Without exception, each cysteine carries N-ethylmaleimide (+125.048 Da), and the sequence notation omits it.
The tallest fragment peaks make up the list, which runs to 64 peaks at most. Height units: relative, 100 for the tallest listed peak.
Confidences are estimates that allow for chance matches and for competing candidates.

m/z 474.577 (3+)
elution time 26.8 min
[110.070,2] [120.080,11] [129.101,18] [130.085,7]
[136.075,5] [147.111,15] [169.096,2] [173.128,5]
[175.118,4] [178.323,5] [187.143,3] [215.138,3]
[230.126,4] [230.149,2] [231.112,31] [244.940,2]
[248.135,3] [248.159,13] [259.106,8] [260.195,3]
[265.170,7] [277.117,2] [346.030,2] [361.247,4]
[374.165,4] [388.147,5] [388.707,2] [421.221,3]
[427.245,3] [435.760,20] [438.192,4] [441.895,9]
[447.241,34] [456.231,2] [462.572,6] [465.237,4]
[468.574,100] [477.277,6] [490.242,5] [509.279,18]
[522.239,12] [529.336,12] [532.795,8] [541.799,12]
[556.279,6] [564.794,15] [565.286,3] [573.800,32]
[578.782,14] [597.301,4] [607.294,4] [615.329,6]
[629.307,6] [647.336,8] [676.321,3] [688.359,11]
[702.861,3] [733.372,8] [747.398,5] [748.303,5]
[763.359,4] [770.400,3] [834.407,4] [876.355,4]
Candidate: QFEM(+15.99)GRQPALTK (99%)
Mods: oxidation on M4
Theoretical neutral mass: 1420.7133 Da
Explained intensity: 66%
Backbone bonds with an ion: 8 of 11
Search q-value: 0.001
Neutral mass: 1420.709 Da
Explained peaks: [(147.111, "y1"), (248.159, "y2"), (361.247, "y3"), (529.336, "y5"), (265.170, "y5^2"), (435.760, "y8^2"), (509.279, "y9^2"), (573.800, "y10^2"), (647.336, "y11^2"), (129.101, "y1-H2O"), (130.085, "y1-NH3"), (230.149, "y2-H2O"), (427.245, "y8-NH3^2"), (477.277, "y9-CH4SO^2"), (541.799, "y10-CH4SO^2"), (564.794, "y10-H2O^2"), (565.286, "y10-NH3^2"), (259.106, "b2-NH3"), (388.147, "b3-NH3"), (748.303, "b6-NH3"), (374.165, "b6-H2O^2"), (876.355, "b7-NH3"), (438.192, "b7-H2O^2"), (522.239, "b9-H2O^2"), (578.782, "b10-H2O^2"), (629.307, "b11-H2O^2"), (248.135, "a2"), (468.574, "parent-H2O^3"), (169.096, "internal-PA"), (187.143, "internal-LT-CO"), (215.138, "internal-LT"), (277.117, "internal-FE"), (120.080, "Imm-F")]

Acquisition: Organisms in this study: Yarrowia lipolytica and Rhodotorula toruloides. Sample details: strain: IFO0880; material: cells; method: label-free data-dependent acquisition, Orbitrap Fusion Lumos. The digest was prepared with trypsin. Fragment ions were generated by HCD.